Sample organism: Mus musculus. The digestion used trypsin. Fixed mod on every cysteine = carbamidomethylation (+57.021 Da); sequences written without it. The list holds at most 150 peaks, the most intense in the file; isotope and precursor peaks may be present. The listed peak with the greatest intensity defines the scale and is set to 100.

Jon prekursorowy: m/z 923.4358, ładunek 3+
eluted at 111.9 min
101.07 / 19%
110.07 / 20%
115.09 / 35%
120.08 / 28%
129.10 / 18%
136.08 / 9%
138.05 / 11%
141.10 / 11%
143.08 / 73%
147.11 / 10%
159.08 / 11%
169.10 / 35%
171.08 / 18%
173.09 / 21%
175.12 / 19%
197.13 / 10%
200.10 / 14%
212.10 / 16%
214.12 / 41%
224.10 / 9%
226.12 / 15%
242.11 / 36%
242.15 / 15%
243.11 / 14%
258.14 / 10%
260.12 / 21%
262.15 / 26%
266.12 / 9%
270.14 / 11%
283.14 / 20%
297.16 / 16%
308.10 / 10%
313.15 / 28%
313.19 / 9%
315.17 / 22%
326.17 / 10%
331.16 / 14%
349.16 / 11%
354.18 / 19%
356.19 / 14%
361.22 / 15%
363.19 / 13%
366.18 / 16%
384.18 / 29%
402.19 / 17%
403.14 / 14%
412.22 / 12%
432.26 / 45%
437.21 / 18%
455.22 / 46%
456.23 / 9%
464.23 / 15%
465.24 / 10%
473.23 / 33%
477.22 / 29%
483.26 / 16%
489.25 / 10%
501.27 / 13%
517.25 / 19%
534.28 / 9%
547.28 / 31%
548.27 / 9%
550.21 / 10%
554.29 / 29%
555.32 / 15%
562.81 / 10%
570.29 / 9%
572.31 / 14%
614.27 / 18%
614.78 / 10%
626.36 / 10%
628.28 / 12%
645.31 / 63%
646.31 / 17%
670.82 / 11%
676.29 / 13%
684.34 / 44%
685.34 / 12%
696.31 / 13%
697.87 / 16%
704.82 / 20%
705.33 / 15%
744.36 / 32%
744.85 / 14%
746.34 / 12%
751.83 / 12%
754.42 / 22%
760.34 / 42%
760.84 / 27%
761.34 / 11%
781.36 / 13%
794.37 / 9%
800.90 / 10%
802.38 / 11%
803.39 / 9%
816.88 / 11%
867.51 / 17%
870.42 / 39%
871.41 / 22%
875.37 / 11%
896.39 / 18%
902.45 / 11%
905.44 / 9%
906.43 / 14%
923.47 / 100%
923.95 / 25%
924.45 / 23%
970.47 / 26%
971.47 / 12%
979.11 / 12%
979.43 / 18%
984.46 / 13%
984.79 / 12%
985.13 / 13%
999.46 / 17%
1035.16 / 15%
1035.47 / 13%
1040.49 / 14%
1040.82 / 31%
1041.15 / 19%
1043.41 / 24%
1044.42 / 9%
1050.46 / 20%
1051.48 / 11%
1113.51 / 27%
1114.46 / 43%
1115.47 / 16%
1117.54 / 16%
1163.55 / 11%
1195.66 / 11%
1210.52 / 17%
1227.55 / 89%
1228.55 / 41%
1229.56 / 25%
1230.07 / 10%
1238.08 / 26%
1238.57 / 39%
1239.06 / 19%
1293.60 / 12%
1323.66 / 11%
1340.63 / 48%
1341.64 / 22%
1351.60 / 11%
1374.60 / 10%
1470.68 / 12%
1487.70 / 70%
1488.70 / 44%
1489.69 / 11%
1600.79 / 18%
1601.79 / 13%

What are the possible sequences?
KNQLAAQIQEAQAM(ox)LAM(ox)DTSETSEK - probable, 90%

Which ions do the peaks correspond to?
101.07 imm. Q | 129.10 y1-H2O | 147.11 y1 | 173.09 y3-H2O²⁺ | 226.12 b2-NH3 | 258.14 y2-H2O | 313.19 int. QLA | 354.18 b3-NH3 | 356.19 int. NQL | 363.19 y3 | 464.23 y4 | 554.29 b10-NH3²⁺ | 555.32 b5 | 562.81 b10²⁺ | 614.27 y11²⁺ | 614.78 y11²⁺+i | 626.36 b6 | 697.87 b13²⁺ | 754.42 b7 | 781.36 y7 | 867.51 b8 | 896.39 y8 | 979.43 y9-CH4SO | 1043.41 y9 | 1044.42 y9+i | 1050.46 y10-CH4SO | 1114.46 y10 | 1115.47 y10+i | 1195.66 b11 | 1210.52 y11-NH3 | 1227.55 y11 | 1228.55 y11+i | 1229.56 y11+2i | 1238.08 b23-H2O²⁺ | 1374.60 y12

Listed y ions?
y1, y3, y4, y7, y8, y9, y10, y11 and y12.

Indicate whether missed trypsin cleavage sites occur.
1, C-terminal to K1.

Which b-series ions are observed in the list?
b5, b6, b7, b8, b10, b11 and b13.